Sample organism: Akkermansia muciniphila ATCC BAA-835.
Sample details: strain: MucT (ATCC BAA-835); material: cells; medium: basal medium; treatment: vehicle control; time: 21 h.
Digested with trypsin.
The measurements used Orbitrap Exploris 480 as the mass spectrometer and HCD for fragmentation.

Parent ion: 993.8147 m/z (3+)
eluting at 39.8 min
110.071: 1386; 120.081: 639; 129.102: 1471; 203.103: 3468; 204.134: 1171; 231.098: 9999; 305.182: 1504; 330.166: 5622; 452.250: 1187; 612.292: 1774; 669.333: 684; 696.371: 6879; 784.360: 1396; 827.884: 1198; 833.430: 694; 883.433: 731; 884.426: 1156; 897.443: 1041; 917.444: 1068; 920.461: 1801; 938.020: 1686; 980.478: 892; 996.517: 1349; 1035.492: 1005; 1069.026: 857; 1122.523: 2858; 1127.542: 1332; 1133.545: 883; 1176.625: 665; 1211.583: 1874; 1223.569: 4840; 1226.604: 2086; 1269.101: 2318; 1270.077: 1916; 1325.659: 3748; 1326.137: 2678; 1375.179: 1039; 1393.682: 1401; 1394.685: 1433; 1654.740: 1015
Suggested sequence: TEVIDGVEHFVVSC(+71.04)GITSDSHPFFTGK
Certainty: high
Competing matches: nothing close
Molecular formula: C133H199N33O43S | Theoretical neutral mass: 2978.4120 Da | Explained intensity: 84% | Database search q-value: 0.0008
Matched peaks: 110.07: imm. H | 120.08: imm. F | 129.10: y_1-18 | 203.10: a_2 | 204.13: y_2 | 231.10: b_2 | 305.18: y_3 | 330.17: b_3 | 452.25: y_4 | 612.29: y_11^2 | 696.37: y_6 | 784.36: y_14^2 | 827.88: y_15^2 | 833.43: y_7 | 920.46: y_8 | 980.48: b_9 | 1035.49: y_9 | 1069.03: y_19^2 | 1122.52: y_10 | 1127.54: b_10 | 1133.55: y_20^2 | 1211.58: y_22^2 | 1223.57: y_11 | 1226.60: b_11 | 1269.10: y_23^2 | 1325.66: b_12 | 1375.18: y_25^2 | 1393.68: y_13 | 1394.69: b_13-18 | 1654.74: y_15